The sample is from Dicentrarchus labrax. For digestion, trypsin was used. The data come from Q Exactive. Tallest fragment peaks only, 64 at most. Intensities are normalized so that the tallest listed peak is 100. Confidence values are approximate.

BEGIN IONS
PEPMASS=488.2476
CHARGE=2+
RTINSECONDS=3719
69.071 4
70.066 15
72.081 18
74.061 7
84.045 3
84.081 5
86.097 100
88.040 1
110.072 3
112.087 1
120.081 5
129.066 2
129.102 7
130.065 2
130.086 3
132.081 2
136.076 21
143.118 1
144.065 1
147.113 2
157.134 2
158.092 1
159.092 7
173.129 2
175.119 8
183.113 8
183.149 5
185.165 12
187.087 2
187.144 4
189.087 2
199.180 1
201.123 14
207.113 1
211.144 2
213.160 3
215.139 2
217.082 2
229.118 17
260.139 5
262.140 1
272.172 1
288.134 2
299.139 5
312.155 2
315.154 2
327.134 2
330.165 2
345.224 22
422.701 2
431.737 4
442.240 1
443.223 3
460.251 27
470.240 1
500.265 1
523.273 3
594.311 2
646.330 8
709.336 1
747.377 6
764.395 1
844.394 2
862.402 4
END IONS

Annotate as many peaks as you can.
Imm-T: 74.061
Imm-L/I: 86.097
Imm-D: 88.040
Imm-R-NH3: 112.087
y(1)-NH3: 158.092
Imm-W: 159.092
y(1): 175.119
internal DT-CO: 189.087
a(2): 201.123
internal DT: 217.082
b(2): 229.118
internal TW-CO: 260.139
internal TW: 288.134
b(3)-H2O: 312.155
y(5)-NH3++: 315.154
b(3): 330.165
y(3): 345.224
y(7)-H2O++: 422.701
y(4)-H2O: 442.240
y(4)-NH3: 443.223
y(4): 460.251
y(5): 646.330
y(6): 747.377
y(7)-H2O: 844.394
y(7): 862.402

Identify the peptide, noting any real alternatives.
IDTWN[+0.9840]GLR (near certain)

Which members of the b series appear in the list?
b2 and b3.

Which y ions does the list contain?
y1, y3, y4, y5, y6 and y7.

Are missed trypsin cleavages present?
Missed cleavages: none.

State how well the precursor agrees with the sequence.
Against the calculated m/z of 488.2483, the error is -1.5 ppm.